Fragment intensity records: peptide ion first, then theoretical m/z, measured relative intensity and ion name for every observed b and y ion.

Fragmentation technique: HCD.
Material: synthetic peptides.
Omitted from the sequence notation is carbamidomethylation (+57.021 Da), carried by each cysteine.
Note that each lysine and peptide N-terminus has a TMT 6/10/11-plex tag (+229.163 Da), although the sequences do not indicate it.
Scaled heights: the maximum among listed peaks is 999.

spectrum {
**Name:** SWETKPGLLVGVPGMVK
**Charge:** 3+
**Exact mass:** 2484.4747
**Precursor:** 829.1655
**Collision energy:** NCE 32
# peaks
(317.2022, 50) "b1"
(376.2757, 280) "y1"
(380.7331, 140) "y5^2"
(430.2673, 10) "y6^2"
(475.3441, 80) "y2"
(503.2816, 20) "b2"
(545.8185, 210) "b5^2"
(594.3448, 10) "b6^2"
(606.3846, 40) "y3"
(622.8556, 40) "b7^2"
(632.3242, 50) "b3"
(663.4061, 90) "y4"
(679.3976, 280) "b8^2"
(733.3718, 20) "b4"
(735.9397, 440) "b9^2"
(760.4589, 999) "y5"
(785.4739, 370) "b10^2"
(813.9846, 739) "b11^2"
(859.5273, 50) "y6"
(863.5188, 729) "b12^2"
(877.0623, 20) "y13^2"
(916.5488, 230) "y7"
(927.5862, 40) "y14^2"
(940.5559, 20) "b14^2"
(992.1075, 30) "y15^2"
(1006.0762, 20) "b15^2"
(1015.6171, 110) "y8"
(1055.6104, 30) "b16^2"
(1085.1471, 40) "y16^2"
(1090.6298, 60) "b5"
(1128.7012, 110) "y9"
(1357.7880, 20) "b8"
(1395.8595, 70) "y12"
(1470.8721, 20) "b9"
(1569.9404, 20) "b10"
(1626.9619, 10) "b11"
(1726.0304, 40) "b12"
}

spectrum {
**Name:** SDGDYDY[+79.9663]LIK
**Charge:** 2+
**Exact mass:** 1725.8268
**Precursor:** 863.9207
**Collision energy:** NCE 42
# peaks
(317.2022, 160) "b1"
(376.2757, 999) "y1"
(432.2292, 539) "b2"
(489.2506, 70) "b3"
(489.3598, 250) "y2"
(602.4438, 130) "y3"
(604.2776, 539) "b4"
(767.3409, 60) "b5"
(845.4735, 80) "y4"
(882.3679, 500) "b6"
(960.5005, 30) "y5"
(1123.5638, 30) "y6"
(1125.3975, 100) "b7"
(1238.4816, 30) "b8"
}

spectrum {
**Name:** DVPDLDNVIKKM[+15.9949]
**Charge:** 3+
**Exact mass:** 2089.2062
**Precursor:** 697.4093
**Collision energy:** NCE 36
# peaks
(166.0532, 30) "y1"
(345.1971, 999) "b1"
(440.7881, 40) "y3^2"
(444.2656, 919) "b2"
(497.3302, 90) "y4^2"
(523.3112, 70) "y2"
(541.3184, 30) "b3"
(546.8644, 30) "y5^2"
(603.8859, 260) "y6^2"
(656.3453, 619) "b4"
(661.3994, 180) "y7^2"
(717.9413, 110) "y8^2"
(769.4293, 70) "b5"
(784.4584, 170) "b10^2"
(823.9812, 100) "y10^2"
(873.5154, 40) "y11^2"
(880.5690, 40) "y3"
(884.4563, 400) "b6"
(993.6531, 20) "y4"
(998.4992, 120) "b7"
(1097.5676, 70) "b8"
(1210.6517, 20) "b9"
}

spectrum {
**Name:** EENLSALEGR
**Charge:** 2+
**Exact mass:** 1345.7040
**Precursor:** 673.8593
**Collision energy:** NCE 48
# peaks
(175.1190, 589) "y1"
(232.1404, 999) "y2"
(273.1557, 20) "y5^2"
(359.2128, 480) "b1"
(361.1830, 100) "y3"
(373.2138, 10) "y7^2"
(474.2671, 60) "y4"
(488.2554, 450) "b2"
(545.3042, 80) "y5"
(602.2983, 789) "b3"
(632.3362, 70) "y6"
(715.3824, 230) "b4"
(745.4203, 30) "y7"
(802.4144, 260) "b5"
(859.4632, 50) "y8"
(873.4515, 80) "b6"
(988.5058, 30) "y9"
}

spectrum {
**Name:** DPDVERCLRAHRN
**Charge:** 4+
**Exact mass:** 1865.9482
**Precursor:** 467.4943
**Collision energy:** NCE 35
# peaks
(133.0608, 30) "y1"
(213.6140, 10) "y3^2"
(249.1326, 20) "y4^2"
(289.1619, 10) "y2"
(345.1971, 909) "b1"
(361.5298, 70) "y8^3"
(383.7252, 20) "y6^2"
(426.2208, 90) "y3"
(437.5668, 999) "y10^3"
(442.2499, 100) "b2"
(457.5731, 50) "b9^3"
(463.7405, 410) "y7^2"
(471.2481, 50) "b6^2"
(475.9091, 10) "y11^3"
(481.2522, 10) "b10^3"
(497.2579, 100) "y4"
(508.2600, 779) "y12^3"
(526.9385, 110) "b11^3"
(541.7911, 20) "y8^2"
(551.2634, 30) "b7^2"
(557.2769, 769) "b3"
(656.3453, 40) "b4"
(713.3600, 10) "y11^2"
(785.3879, 10) "b5"
}

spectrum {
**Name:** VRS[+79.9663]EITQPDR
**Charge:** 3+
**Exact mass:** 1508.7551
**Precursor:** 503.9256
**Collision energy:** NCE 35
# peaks
(175.1190, 999) "y1"
(194.1030, 30) "y3^2"
(243.1735, 290) "b2^2"
(290.1459, 20) "y2"
(308.6561, 20) "y5^2"
(326.6727, 280) "b3^2"
(329.2386, 40) "b1"
(387.1987, 400) "y3"
(391.1940, 150) "b4^2"
(447.7360, 150) "b5^2"
(485.3397, 20) "b2"
(498.2599, 370) "b6^2"
(515.2573, 150) "y4"
(562.2891, 170) "b7^2"
(616.3049, 569) "y5"
(668.3290, 190) "b9^2"
(729.3890, 200) "y6"
(858.4316, 160) "y7"
}

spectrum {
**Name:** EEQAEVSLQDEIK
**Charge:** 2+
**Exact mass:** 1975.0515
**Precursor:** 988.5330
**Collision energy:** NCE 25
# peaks
(359.2128, 250) "b1"
(376.2757, 769) "y1"
(488.2554, 330) "b2"
(489.3598, 330) "y2"
(616.3140, 300) "b3"
(618.4024, 999) "y3"
(687.3511, 290) "b4"
(733.4293, 260) "y4"
(816.3937, 519) "b5"
(861.4879, 250) "y5"
(915.4621, 689) "b6"
(974.5720, 200) "y6"
(1002.4941, 270) "b7"
(1061.6040, 759) "y7"
(1115.5781, 190) "b8"
(1160.6724, 370) "y8"
(1243.6367, 200) "b9"
(1289.7150, 240) "y9"
(1358.6637, 759) "b10"
(1360.7521, 240) "y10"
(1487.7063, 230) "b11"
(1488.8107, 220) "y11"
(1600.7904, 350) "b12"
}

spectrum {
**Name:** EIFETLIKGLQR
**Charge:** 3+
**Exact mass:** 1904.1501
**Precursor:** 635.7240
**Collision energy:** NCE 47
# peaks
(175.1190, 669) "y1"
(303.1775, 100) "y2"
(359.2128, 999) "b1"
(472.2969, 699) "b2"
(579.3820, 90) "y8^2"
(619.3653, 569) "b3"
(716.9444, 90) "b8^2"
(717.4375, 190) "y10^2"
(745.4551, 120) "b9^2"
(748.4079, 739) "b4"
(773.9796, 80) "y11^2"
(830.5410, 160) "y5"
(849.4556, 599) "b5"
(943.6250, 170) "y6"
(962.5396, 340) "b6"
(1056.7091, 150) "y7"
(1075.6237, 120) "b7"
(1157.7567, 180) "y8"
(1286.7993, 100) "y9"
}

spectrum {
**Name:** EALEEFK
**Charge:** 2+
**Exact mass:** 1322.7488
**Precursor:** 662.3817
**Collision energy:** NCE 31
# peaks
(359.2128, 969) "b1"
(376.2757, 619) "y1"
(430.2499, 739) "b2"
(523.3442, 769) "y2"
(543.3340, 669) "b3"
(652.3867, 649) "y3"
(672.3766, 749) "b4"
(781.4293, 729) "y4"
(801.4192, 789) "b5"
(894.5134, 569) "y5"
(948.4876, 350) "b6"
(965.5505, 999) "y6"
}

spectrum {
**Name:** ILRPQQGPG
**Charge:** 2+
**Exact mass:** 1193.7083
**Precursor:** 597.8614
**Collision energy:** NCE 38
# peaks
(173.0921, 999) "y2"
(230.1135, 477) "y3"
(343.2543, 511) "b1"
(355.2498, 55) "b4^2"
(358.1721, 122) "y4"
(419.2790, 155) "b5^2"
(456.3383, 300) "b2"
(483.3083, 222) "b6^2"
(486.2307, 22) "y5"
(511.8191, 333) "b7^2"
(560.3455, 111) "b8^2"
(583.2834, 344) "y6"
(612.4395, 155) "b3"
(709.4922, 78) "b4"
(739.3846, 100) "y7"
(837.5508, 100) "b5"
(852.4686, 433) "y8"
(1022.6309, 155) "b7"
}

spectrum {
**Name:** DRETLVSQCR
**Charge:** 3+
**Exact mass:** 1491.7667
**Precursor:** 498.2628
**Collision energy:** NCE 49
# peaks
(175.1190, 999) "y1"
(251.1528, 470) "b2^2"
(315.6741, 160) "b3^2"
(335.1496, 300) "y2"
(345.1971, 649) "b1"
(366.1979, 430) "b4^2"
(422.7399, 400) "b5^2"
(463.2082, 160) "y3"
(472.2741, 200) "b6^2"
(501.2982, 80) "b2"
(515.7902, 70) "b7^2"
(550.2402, 949) "y4"
(574.7957, 40) "y9^2"
(649.3086, 509) "y5"
(731.3885, 80) "b4"
(762.3927, 180) "y6"
(844.4726, 100) "b5"
(863.4404, 110) "y7"
}

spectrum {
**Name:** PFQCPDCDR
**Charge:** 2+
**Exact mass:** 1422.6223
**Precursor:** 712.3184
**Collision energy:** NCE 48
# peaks
(175.1190, 999) "y1"
(290.1459, 100) "y2"
(327.2230, 50) "b1"
(450.1765, 709) "y3"
(474.2914, 370) "b2"
(565.2035, 20) "y4"
(602.3500, 290) "b3"
(662.2562, 120) "y5"
(762.3806, 60) "b4"
(822.2869, 40) "y6"
(1097.4139, 20) "y8"
}

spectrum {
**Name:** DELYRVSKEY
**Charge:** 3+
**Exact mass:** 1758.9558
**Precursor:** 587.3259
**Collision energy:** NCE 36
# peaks
(182.0812, 5) "y1"
(345.1971, 34) "b1"
(453.7478, 29) "b5^2"
(474.2397, 60) "b2"
(503.2820, 2) "b6^2"
(505.7953, 6) "y6^2"
(546.7980, 3) "b7^2"
(587.3238, 999) "b3"
(643.8690, 35) "y8^2"
(668.3817, 23) "y3"
(708.3903, 58) "y9^2"
(750.3871, 26) "b4"
(755.4137, 66) "y4"
(854.4821, 40) "y5"
(906.4882, 2) "b5"
(1092.5887, 4) "b7"
}

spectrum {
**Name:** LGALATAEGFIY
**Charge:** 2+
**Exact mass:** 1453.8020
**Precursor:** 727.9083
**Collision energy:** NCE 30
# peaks
(182.0812, 120) "y1"
(295.1652, 220) "y2"
(343.2543, 40) "b1"
(471.3128, 50) "b3"
(584.3969, 130) "b4"
(655.4340, 330) "b5"
(756.4817, 320) "b6"
(827.5188, 230) "b7"
(956.5614, 200) "b8"
(1013.5829, 999) "b9"
(1160.6512, 430) "b10"
}